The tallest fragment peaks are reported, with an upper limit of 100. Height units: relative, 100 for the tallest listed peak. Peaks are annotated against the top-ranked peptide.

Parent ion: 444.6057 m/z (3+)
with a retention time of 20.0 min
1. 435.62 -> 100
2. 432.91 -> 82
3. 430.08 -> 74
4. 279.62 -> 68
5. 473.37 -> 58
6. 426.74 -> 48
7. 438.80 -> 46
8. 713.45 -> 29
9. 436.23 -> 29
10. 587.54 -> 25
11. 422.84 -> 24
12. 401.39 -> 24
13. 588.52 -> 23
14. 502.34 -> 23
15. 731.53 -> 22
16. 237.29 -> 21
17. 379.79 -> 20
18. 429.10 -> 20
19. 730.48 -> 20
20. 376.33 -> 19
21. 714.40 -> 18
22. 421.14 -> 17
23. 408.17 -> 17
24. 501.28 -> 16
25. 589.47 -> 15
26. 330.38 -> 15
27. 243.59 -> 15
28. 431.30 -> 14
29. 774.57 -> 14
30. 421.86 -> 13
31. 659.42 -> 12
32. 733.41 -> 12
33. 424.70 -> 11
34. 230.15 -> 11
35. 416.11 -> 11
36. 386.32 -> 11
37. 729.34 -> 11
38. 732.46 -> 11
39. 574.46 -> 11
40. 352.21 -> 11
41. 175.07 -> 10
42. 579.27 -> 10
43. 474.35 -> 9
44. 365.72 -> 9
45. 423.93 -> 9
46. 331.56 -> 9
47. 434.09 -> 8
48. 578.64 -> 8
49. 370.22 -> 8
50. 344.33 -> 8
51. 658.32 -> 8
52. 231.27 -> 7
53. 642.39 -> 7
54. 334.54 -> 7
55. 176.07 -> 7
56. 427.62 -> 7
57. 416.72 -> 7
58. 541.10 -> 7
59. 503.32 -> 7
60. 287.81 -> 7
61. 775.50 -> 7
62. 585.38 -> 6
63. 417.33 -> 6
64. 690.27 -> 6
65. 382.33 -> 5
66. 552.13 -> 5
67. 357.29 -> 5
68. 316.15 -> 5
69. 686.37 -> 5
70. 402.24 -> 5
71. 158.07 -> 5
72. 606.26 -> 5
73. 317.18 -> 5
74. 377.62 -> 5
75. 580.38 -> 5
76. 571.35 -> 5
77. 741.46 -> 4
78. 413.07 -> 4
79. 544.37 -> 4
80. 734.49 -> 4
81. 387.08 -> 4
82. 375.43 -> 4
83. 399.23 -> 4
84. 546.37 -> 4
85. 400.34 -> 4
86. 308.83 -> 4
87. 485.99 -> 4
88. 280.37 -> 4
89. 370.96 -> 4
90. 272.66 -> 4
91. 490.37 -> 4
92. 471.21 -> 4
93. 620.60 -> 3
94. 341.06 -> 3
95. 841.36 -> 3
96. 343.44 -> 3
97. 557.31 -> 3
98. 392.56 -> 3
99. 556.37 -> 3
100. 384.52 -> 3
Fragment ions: {"376.33": "y1 +K(tmt)", "473.37": "y2 +P", "237.29": "y2++", "574.46": "y3 +T", "774.57": "y5 +TV", "386.32": "b1 +(tmt)-R", "279.62": "b3++ +GD", "659.42": "b4 +T", "330.38": "b4++", "379.79": "b5++ +V", "430.08": "b6++ +T", "438.80": "precursor-H2O+++", "474.35": "y2 M+1", "775.50": "y5 M+1"}
Candidate sequences:
* (tmt)-RGDTVTPK(tmt)	99%
PTMs: a TMT 6/10/11-plex tag on the N-terminus and a TMT 6/10/11-plex tag on K8
Calculated mass: 1330.7974 Da
Mass error: -1.6 ppm
Share of listed intensity explained: 28%
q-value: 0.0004
From protein: Sushi, nidogen and EGF-like domain-containing protein 1 (Sned1, Q70E20)
Protein's organism: Mus musculus
Observed mass: 1330.795 Da

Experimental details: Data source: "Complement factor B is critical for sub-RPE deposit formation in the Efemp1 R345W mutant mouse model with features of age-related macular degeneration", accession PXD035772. Sample source (organism): Mus musculus. Enzyme used for proteolysis: trypsin. Measured on Orbitrap Fusion Lumos (CID). Fragment m/z values are accurate only to about 0.5.